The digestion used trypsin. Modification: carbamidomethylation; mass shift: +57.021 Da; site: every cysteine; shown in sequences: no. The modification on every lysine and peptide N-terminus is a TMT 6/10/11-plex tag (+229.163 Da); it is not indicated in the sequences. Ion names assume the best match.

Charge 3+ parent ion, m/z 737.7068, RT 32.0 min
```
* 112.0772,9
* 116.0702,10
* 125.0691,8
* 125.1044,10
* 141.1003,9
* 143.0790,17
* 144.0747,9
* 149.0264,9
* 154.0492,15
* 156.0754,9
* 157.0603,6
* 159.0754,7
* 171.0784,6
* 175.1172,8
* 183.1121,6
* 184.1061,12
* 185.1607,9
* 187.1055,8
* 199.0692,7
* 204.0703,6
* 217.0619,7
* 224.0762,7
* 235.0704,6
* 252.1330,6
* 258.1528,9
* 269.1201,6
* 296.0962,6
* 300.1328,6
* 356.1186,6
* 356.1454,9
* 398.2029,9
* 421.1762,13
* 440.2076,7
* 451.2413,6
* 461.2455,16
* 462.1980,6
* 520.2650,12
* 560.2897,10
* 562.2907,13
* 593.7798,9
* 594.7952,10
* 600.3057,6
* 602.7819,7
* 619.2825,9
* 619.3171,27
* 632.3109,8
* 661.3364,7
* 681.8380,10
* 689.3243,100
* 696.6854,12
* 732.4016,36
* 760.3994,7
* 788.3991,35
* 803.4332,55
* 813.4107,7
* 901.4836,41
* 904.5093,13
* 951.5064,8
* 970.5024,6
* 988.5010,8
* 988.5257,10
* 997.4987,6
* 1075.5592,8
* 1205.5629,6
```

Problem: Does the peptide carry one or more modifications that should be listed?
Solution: Yes, it carries oxidation on M10.

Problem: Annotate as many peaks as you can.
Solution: 689.3243: b5+, 803.4332: y8+, 901.4836: b7+, 732.4016: y7+, 788.3991: b6+, 619.3171: y6+, 461.2455: y4+, 421.1762: SM[Oxidation]SV internal, 562.2907: y5+, 988.5257: b8+, 560.2897: b4+, 258.1528: y2-H2O+, 175.1172: y1+, 1075.5592: b9+, 159.0754: GT internal, 661.3364: a5+, 760.3994: a6+, 970.5024: b8-H2O+

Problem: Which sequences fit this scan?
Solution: GEGSEVLSSM[Oxidation]SVALGTANTR (confidence 0.99)

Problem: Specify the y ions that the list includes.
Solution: y1, y4, y5, y6, y7 and y8.

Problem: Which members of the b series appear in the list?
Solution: b4, b5, b6, b7, b8 and b9.

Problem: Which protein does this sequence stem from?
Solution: D-3-phosphoglycerate dehydrogenase (HaLaN_05642, A0A699YTQ8, Haematococcus lacustris), residues 207 to 226.